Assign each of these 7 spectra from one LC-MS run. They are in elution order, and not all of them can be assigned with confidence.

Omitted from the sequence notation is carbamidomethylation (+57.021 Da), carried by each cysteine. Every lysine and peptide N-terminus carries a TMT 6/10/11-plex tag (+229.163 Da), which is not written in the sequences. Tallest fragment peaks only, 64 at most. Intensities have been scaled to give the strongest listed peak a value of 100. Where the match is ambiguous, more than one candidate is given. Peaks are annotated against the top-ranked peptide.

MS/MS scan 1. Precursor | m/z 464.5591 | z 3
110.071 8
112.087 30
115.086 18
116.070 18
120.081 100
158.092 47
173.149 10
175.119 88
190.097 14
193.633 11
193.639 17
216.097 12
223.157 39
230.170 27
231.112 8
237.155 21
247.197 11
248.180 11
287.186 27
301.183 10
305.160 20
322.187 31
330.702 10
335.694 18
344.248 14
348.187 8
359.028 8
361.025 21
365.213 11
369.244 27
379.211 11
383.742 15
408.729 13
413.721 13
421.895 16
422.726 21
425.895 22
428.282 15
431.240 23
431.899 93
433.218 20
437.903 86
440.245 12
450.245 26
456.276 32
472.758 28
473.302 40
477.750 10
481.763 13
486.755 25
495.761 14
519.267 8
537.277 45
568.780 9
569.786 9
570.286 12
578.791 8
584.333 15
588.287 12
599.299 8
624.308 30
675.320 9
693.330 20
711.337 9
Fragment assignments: 175.119 y1 | 322.187 y2 | 450.245 y3 | 537.277 y4 | 624.308 y5 | 193.639 b1²⁺ | 473.302 b2 | 237.155 b2²⁺ | 301.183 b3²⁺ | 158.092 y1-NH3 | 305.160 y2-NH3 | 433.218 y3-NH3 | 519.267 y4-H2O | 693.330 y6-H3PO4 | 456.276 b2-NH3 | 584.333 b3-NH3 | 335.694 b4-H3PO4²⁺ | 379.211 b5-H3PO4²⁺ | 422.726 b6-H3PO4²⁺ | 486.755 b7-H3PO4²⁺ | 431.899 precursor-H3PO4³⁺ | 216.097 internal SQ | 112.087 imm(R-NH3) | 120.081 imm(F) | 230.170 tag ion
Peptide call: RSQS[Phospho]SSQFR (0.98)
Mods: phosphorylation on S4; Formula: C51[13C]4H92N18[15N]O21P; Protein: Serine/threonine-protein phosphatase 2A 56 kDa regulatory subunit epsilon isoform (PPP2R5E, Q16537)

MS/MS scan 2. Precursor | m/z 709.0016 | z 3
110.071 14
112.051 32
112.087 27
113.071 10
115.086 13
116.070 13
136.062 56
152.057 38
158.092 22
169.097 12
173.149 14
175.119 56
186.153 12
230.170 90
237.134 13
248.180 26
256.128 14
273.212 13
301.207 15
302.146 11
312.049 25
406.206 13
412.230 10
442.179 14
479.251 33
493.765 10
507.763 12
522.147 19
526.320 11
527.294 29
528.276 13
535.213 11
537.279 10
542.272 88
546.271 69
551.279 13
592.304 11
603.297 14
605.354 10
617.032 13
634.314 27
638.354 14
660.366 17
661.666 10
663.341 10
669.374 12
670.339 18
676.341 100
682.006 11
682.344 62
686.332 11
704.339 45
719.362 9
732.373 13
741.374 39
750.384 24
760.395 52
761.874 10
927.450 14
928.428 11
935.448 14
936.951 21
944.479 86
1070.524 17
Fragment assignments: 175.119 y1 | 406.206 y4 | 592.304 y6 | 663.341 y7 | 760.395 y8 | 944.479 y10 | 546.271 b4 | 603.297 b5 | 704.339 b6 | 479.251 b8²⁺ | 507.763 b9²⁺ | 158.092 y1-NH3 | 302.146 y3-NH3 | 927.450 y10-NH3 | 1070.524 y12-H3PO4 | 741.374 y16-H3PO4²⁺ | 686.332 b6-H2O | 542.272 b10-H3PO4²⁺ | 634.314 b12-H3PO4²⁺ | 761.874 b15-H3PO4²⁺ | 676.341 precursor-H3PO4³⁺ | 169.097 internal PA | 256.128 internal GTP | 412.230 internal GTPR | 112.087 imm(R-NH3) | 230.170 tag ion
Peptide call: GGSDGTPRGS[Phospho]PSPASVSSGR (0.99)
Mods: phosphorylation on S10; Formula: C79[13C]4H139N27[15N]O35P; Protein: Serine/threonine-protein kinase A-Raf (ARAF, P10398)

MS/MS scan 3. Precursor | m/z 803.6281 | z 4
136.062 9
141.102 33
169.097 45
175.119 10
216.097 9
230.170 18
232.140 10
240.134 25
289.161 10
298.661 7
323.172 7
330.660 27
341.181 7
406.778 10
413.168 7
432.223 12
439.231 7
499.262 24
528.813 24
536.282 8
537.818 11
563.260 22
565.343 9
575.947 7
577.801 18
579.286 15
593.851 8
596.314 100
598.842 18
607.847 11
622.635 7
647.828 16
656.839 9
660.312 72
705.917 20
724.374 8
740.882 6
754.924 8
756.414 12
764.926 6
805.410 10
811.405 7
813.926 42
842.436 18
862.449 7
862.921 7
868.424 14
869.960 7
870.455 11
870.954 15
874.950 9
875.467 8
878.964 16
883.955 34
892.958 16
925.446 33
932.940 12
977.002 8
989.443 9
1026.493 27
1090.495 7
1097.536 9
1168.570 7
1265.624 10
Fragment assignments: 175.119 y1 | 232.140 y2 | 563.260 y5 | 660.312 y6 | 330.660 y6²⁺ | 989.443 y10 | 1090.495 y11 | 577.801 b5²⁺ | 656.839 b7²⁺ | 740.882 b9²⁺ | 805.410 b10²⁺ | 862.921 b11²⁺ | 499.262 y5-CH4SO | 596.314 y6-CH4SO | 298.661 y6-CH4SO²⁺ | 724.374 y7-CH4SO | 811.405 y8-CH4SO | 868.424 y9-CH4SO | 925.446 y10-CH4SO | 1026.493 y11-CH4SO | 1097.536 y12-CH4SO | 1168.570 y13-CH4SO | 1265.624 y14-CH4SO | 406.778 b3-H3PO4²⁺ | 528.813 b5-H3PO4²⁺ | 607.847 b7-H3PO4²⁺ | 647.828 b7-H2O²⁺ | 756.414 b10-H3PO4²⁺ | 813.926 b11-H3PO4²⁺ | 842.436 b12-H3PO4²⁺ | 892.958 b13-H3PO4²⁺ | 932.940 b13-H2O²⁺ | 977.002 b15-H3PO4²⁺ | 216.097 internal TGG | 240.134 internal PAA | 323.172 internal QPP | 341.181 internal TPAA | 413.168 internal PAED | 230.170 tag ion
Peptide call: RKS[Phospho]EDGTPAEDGTPAATGGSQPPSM[Oxidation]GR (0.90)
Mods: phosphorylation on S3 and oxidation on M25; Formula: C122[13C]8H214N37[15N]2O51PS; Protein: Myb-binding protein 1A (MYBBP1A, Q9BQG0)

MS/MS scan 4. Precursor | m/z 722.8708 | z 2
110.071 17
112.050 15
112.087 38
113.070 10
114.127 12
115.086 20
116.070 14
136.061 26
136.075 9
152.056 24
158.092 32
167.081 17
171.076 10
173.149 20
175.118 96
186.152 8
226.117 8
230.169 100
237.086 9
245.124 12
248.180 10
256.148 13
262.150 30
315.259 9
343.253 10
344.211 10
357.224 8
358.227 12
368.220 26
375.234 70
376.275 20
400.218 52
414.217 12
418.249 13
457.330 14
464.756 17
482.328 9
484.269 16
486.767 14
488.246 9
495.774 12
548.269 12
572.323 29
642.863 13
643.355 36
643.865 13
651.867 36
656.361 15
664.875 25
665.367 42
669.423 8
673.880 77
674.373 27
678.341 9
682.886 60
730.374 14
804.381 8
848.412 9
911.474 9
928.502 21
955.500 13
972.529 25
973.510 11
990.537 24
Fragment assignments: 175.118 y1 | 262.150 y2 | 375.234 y3 | 678.341 y6 | 343.253 b1 | 158.092 y1-NH3 | 245.124 y2-NH3 | 357.224 y3-H2O | 848.412 y8-H3PO4 | 482.328 b2-NH3 | 669.423 b4-H3PO4 | 972.529 b7-H3PO4 | 486.767 b7-H3PO4²⁺ | 315.259 a1 | 673.880 precursor-H3PO4²⁺ | 112.087 imm(R-NH3) | 230.169 tag ion
Peptide call: LRTS[Phospho]TSDLSR (0.65); or LRT[Phospho]STSDLSR (0.25); or LRTSTS[Phospho]DLSR (0.05)
Positional isomers that this scan does not fully resolve.
Protein: Rho GTPase-activating protein 21 (ARHGAP21, Q5T5U3)

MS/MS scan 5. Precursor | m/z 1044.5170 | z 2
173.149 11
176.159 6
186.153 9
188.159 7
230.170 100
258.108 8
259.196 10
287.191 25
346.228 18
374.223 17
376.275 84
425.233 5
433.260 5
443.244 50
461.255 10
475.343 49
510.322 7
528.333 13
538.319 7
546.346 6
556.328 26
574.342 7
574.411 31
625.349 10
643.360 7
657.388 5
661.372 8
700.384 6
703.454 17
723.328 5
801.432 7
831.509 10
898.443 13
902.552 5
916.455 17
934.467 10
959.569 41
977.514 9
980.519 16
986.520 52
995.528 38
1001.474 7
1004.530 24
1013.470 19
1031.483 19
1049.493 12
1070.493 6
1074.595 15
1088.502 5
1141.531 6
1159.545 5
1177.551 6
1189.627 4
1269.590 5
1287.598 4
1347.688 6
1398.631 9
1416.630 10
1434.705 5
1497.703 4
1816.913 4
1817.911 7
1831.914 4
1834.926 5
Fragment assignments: 376.275 y1 | 475.343 y2 | 574.411 y3 | 703.454 y4 | 831.509 y5 | 902.552 y6 | 959.569 y7 | 1074.595 y8 | 1189.627 y9 | 1347.688 y11 | 287.191 b1 | 374.223 b2 | 461.255 b3 | 574.342 b4 | 443.244 b3-H2O | 556.328 b4-H2O | 643.360 b5-H3PO4 | 723.328 b5-H2O | 700.384 b6-H3PO4 | 801.432 b7-H3PO4 | 916.455 b8-H3PO4 | 1031.483 b9-H3PO4 | 1088.502 b10-H3PO4 | 1159.545 b11-H3PO4 | 1287.598 b12-H3PO4 | 1416.630 b13-H3PO4 | 259.196 a1 | 346.228 a2 | 433.260 a3 | 546.346 a4 | 995.528 precursor-H3PO4²⁺ | 258.108 internal QE | 230.170 tag ion
Peptide call: GSSLS[Phospho]GTDDGAQEVVK (0.60); or GSSLSGT[Phospho]DDGAQEVVK (0.25); or GSS[Phospho]LSGTDDGAQEVVK (0.15)
Positional isomers that this scan does not fully resolve.
Protein: Brefeldin A-inhibited guanine nucleotide-exchange protein 2 (ARFGEF2, Q9Y6D5)

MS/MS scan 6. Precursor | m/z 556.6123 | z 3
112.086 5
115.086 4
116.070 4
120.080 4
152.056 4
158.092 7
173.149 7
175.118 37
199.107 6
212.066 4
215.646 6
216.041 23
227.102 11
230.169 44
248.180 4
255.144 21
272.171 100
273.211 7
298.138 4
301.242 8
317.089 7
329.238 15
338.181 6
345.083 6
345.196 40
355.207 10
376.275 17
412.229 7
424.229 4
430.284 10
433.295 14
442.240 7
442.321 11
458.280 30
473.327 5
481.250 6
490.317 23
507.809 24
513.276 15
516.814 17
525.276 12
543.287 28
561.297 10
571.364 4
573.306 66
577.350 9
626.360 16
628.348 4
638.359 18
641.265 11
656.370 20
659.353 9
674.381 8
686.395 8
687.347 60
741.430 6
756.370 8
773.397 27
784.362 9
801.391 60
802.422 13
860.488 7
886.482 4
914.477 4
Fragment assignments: 175.118 y1 | 272.171 y2 | 641.265 y5 | 345.196 b1 | 458.280 b2 | 573.306 b3 | 687.347 b4 | 801.391 b5 | 914.477 b6 | 158.092 y1-NH3 | 255.144 y2-NH3 | 355.207 y3-H3PO4 | 442.240 y4-H3PO4 | 543.287 y5-H3PO4 | 656.370 y6-H3PO4 | 784.362 b5-NH3 | 430.284 a2 | 659.353 a4 | 773.397 a5 | 886.482 a6 | 112.086 imm(R-NH3) | 230.169 tag ion
Peptide call: DIDNNLITST[Phospho]PR (0.95)
Mods: phosphorylation on T10; Formula: C64[13C]4H116N18[15N]O27P; Protein: CTD small phosphatase-like protein 2 (CTDSPL2, Q05D32)

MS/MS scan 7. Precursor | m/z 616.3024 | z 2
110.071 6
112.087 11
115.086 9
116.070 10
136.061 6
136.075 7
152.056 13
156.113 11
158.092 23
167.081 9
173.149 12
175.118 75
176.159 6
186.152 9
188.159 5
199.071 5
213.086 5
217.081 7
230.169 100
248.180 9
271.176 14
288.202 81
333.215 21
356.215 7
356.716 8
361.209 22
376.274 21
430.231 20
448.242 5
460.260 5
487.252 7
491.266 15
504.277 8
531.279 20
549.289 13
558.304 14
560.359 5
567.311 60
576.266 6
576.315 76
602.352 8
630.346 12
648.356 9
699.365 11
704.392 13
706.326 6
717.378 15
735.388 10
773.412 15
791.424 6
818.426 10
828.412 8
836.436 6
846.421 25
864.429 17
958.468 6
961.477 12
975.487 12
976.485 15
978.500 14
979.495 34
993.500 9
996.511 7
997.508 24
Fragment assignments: 175.118 y1 | 288.202 y2 | 504.277 y4 | 704.392 y6 | 361.209 b1 | 158.092 y1-NH3 | 271.176 y2-NH3 | 487.252 y4-NH3 | 773.412 y7-H3PO4 | 430.231 b2-H3PO4 | 531.279 b3-H3PO4 | 630.346 b4-H3PO4 | 717.378 b5-H3PO4 | 846.421 b6-H3PO4 | 333.215 a1 | 567.311 precursor-H3PO4²⁺ | 199.071 internal SE-H2O | 217.081 internal SE | 112.087 imm(R-NH3) | 230.169 tag ion
Peptide call: MS[Phospho]TVSELR (0.70); or MSTVS[Phospho]ELR (0.15); or MST[Phospho]VSELR (0.10)
Positional isomers that this scan does not fully resolve.
Protein: Kinesin-like protein KIF2C (KIF2C, Q99661)

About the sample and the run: Origin (species): Homo sapiens. The study asks how pancreatic cancer cells adapt to pharmacologic inhibition of the amino acid transporter LAT1. MIA PaCa-2 cells were treated with the LAT1 inhibitor JPH203, and a second experiment combined it with the AKT inhibitor MK-2206. Each experiment is one TMT-multiplexed set: the phosphoproteomics set was enriched by IMAC and run as several fractions, and the combination set was run as two runs. Protease: trypsin. Instrument for these spectra: Q Exactive.